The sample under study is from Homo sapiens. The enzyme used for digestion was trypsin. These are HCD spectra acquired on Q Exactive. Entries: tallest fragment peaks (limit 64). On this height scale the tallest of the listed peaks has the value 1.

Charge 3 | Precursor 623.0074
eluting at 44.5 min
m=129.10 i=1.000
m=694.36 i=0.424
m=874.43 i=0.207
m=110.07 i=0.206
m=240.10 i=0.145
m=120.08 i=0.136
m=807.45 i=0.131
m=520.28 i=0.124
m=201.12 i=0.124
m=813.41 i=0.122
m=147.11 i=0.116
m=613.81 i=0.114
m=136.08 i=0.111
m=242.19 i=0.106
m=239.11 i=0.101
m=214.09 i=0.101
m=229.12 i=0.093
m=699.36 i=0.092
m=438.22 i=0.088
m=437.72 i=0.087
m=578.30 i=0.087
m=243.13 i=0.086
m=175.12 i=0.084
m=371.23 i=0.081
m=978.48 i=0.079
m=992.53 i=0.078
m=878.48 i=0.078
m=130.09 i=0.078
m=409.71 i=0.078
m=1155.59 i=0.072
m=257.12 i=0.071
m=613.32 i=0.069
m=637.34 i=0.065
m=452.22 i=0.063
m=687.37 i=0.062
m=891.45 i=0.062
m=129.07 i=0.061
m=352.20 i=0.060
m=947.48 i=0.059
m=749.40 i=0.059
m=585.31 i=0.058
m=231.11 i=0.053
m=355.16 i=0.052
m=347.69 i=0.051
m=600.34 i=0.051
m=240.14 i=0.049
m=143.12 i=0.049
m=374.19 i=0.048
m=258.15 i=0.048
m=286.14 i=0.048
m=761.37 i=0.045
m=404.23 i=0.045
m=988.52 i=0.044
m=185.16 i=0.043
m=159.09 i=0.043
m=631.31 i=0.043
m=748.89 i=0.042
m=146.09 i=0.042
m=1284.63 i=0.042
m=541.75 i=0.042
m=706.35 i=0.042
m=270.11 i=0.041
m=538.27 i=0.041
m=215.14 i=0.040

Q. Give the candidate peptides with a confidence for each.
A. LKEVLEYNAIGGKYNR
ID confidence: 0.99

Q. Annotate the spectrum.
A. imm. Y at 136.08 | y1 at 175.12 | b2 at 242.19 | y6++ at 347.69 | b3 at 371.23 | y7++ at 404.23 | y3 at 452.22 | y10++ at 578.30 | y15+++ at 585.31 | y5 at 637.34 | y6 at 694.36 | y12++ at 699.36 | y13++ at 748.89 | y13++ isotope at 749.40 | y7 at 807.45 | y14++ at 813.41 | y8 at 878.48 | y9 at 992.53 | y10 at 1155.59 | y11 at 1284.63